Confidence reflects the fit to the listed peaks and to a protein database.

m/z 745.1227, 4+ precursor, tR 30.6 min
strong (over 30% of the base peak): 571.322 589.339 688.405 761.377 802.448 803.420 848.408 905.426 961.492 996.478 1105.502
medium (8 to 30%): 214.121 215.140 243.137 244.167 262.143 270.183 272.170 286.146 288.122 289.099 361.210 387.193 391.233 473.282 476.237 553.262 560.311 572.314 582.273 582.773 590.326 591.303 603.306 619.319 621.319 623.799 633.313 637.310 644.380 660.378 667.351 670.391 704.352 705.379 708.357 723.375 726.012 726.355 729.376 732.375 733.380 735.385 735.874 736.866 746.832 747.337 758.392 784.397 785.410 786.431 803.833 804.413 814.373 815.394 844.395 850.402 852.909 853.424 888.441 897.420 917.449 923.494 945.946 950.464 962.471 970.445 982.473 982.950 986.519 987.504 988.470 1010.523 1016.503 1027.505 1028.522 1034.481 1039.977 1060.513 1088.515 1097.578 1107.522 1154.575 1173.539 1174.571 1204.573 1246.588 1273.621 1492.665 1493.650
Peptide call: K(+14.02)TFPTVNPSTGEVIC(+57.02)QVAEGDKEDVDK
Posterior probability: 0.85
Formula: C127H205N33O47S
Calculated mass: 2976.4386 Da
Mass error: +7.7 ppm
Explained intensity: 45%
Observed mass: 2976.462 Da
Residues whose order the peaks leave open: K1-T2, P4-T5, G11-E12, V13-I14, C15-Q16, K22-E23, D26-K27
Fragment assignments: internal VN 214.121; b2 244.167; y2 262.143; internal TGE 288.122; internal C(+57.02)Q 289.099; y3 361.210; b3 391.233; y4 476.237; y10^2+ 553.262; b5-H2O 571.322; b5-NH3 572.314; b5 589.339; b6-H2O 670.391; b6 688.405; y20^3+ 726.012; y6 733.380; y13^2+ 746.832; y13^2+ isotope 747.337; b7-NH3 785.410; b7 802.448; y15-NH3^2+ 844.395; y7 848.408; y15^2+ 852.909; y8 905.426; y17^2+ 945.946; b9 986.519; y18^2+ 996.478; b19-NH3^2+ 1028.522; y9 1034.481; y19^2+ 1039.977; y20^2+ 1088.515; y10 1105.502; y11 1204.573; b12 1273.621; y13 1492.665

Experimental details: Origin (species): Homo sapiens. The sample: material: kidney biopsy, formalin-fixed paraffin-embedded; clinical group: focal segmental glomerulosclerosis (children). Proteins were subjected to digestion with trypsin. Note that the data were acquired on Q Exactive HF with HCD fragmentation.